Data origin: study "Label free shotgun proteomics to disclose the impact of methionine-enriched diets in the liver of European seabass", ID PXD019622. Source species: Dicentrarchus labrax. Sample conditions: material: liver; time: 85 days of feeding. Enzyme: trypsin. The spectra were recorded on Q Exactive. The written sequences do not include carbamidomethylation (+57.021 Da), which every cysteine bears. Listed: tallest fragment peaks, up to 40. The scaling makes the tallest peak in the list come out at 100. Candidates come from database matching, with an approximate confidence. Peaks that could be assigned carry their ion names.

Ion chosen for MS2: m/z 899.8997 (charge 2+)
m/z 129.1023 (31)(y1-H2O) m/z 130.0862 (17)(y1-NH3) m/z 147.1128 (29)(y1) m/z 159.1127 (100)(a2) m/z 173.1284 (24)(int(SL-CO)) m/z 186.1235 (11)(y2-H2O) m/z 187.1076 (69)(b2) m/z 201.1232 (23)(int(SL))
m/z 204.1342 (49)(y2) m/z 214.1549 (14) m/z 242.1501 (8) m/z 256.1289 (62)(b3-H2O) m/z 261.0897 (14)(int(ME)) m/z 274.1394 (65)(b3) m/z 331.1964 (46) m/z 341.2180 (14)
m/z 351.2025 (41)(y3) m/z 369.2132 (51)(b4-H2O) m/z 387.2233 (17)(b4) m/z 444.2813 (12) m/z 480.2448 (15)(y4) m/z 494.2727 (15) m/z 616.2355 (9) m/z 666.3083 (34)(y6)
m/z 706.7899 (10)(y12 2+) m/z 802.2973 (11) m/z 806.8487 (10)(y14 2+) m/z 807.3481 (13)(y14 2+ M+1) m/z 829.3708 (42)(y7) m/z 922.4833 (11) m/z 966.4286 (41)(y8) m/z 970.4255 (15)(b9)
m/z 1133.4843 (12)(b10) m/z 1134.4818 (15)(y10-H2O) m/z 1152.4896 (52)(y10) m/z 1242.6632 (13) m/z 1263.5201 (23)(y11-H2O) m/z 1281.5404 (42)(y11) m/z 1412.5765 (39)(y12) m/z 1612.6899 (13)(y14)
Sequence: SVSLMEGEHYGEEFGK
Reliability: confident
Elemental formula: C78H115N19O28S
Intensity explained: 86%
Bonds covered: 12 of 15
Organism: Dicentrarchus labrax